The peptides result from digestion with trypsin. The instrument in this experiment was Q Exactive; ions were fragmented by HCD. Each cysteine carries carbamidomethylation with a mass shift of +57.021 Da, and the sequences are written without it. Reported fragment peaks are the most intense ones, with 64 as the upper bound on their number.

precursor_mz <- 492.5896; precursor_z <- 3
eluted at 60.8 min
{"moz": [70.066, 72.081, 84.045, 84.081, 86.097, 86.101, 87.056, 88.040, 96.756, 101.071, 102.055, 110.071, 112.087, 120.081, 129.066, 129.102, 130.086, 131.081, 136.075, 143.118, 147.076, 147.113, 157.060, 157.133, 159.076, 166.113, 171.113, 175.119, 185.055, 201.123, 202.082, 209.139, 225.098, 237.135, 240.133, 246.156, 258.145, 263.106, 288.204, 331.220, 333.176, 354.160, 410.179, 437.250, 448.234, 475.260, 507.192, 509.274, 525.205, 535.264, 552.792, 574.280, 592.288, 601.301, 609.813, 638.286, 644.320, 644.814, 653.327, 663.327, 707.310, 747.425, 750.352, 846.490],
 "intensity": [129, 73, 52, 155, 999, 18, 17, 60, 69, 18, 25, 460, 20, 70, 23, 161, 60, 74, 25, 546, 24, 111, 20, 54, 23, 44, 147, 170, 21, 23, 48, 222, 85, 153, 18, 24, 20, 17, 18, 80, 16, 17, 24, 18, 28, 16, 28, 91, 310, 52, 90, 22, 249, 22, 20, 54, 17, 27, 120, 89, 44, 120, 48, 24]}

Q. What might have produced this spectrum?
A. GLSNSGSVNTLDRR - 0.99

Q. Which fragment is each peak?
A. 175.119 y1, 331.220 y2, 166.113 y2^2, 437.250 y7^2, 509.274 y9^2, 552.792 y10^2, 609.813 y11^2, 653.327 y12^2, 171.113 b2, 258.145 b3, 601.301 y11-NH3^2, 644.320 y12-H2O^2, 644.814 y12-NH3^2, 240.133 b3-H2O, 143.118 a2, 201.123 internal-LS, 202.082 internal-SN, 72.081 imm V, 86.097 imm L/I, 87.056 imm N, 88.040 imm D, 112.087 imm R-NH3
Looks chimeric with: HSGQDLSSAGSCLR (3+, m/z 492.23): 225.098 b2, 288.204 y2, 410.179 b4, 448.234 y3, 525.205 b5, 535.264 y4, 592.288 y5, 638.286 b6, 663.327 y6, 750.352 y7